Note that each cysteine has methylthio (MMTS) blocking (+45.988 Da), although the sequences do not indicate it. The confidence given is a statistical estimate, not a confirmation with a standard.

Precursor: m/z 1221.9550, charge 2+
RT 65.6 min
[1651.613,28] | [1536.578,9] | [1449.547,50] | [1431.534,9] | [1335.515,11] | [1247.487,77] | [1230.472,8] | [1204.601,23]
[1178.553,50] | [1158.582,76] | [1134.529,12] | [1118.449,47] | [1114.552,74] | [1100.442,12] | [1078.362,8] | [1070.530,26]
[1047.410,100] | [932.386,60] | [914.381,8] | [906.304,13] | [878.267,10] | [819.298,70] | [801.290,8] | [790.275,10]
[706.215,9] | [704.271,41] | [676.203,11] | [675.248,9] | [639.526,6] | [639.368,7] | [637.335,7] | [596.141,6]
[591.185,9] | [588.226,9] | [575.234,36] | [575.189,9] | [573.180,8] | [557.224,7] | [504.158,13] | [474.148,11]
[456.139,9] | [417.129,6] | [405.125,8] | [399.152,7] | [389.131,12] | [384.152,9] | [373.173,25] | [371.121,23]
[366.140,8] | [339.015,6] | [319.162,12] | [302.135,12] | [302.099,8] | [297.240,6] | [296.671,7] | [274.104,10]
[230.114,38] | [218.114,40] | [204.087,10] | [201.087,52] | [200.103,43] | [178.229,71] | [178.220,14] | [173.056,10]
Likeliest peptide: KEDSDEDLDAESDSDGEDGDTQA - almost certain
Mods: none; Calculated mass: 2441.8950 Da; Mass error: +0.2 ppm; Explained intensity: 59%; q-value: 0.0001; Organism: Mus musculus
Peak annotations: 173.056: internal DG | 200.103: y2-H2O | 201.087: y2-NH3 | 218.114: y2 | 230.114: internal TQ | 274.104: internal GDT | 302.099: internal DGE | 302.135: y3-NH3 | 319.162: y3 | 373.173: b3 | 389.131: internal SDGE | 405.125: internal SDSD | 557.224: b5-H2O | 575.234: b5 | 588.226: y6-H2O | 704.271: b6 | 801.290: b7-H2O | 819.298: b7 | 914.381: b8-H2O | 932.386: b8 | 1047.410: b9 | 1100.442: b10-H2O | 1118.449: b10 | 1230.472: b11-NH3 | 1247.487: b11 | 1431.534: b13-H2O | 1449.547: b13 | 1536.578: b14 | 1651.613: b15

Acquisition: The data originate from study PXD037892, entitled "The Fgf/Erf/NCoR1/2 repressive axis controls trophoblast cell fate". The sample analysed here came from Mus musculus. Recorded for this sample: strain: TSGFP trophoblast stem cell line; material: trophoblast stem cells; genotype: Tbl1x-3xFlag overexpression; treatment: PD0325901; dose: 3 µM; extract: anti-FLAG co-immunoprecipitation of nuclear extract, on-bead digest; method: Orbitrap Fusion Lumos. Proteolysis was carried out with trypsin. Fragmentation technique: HCD.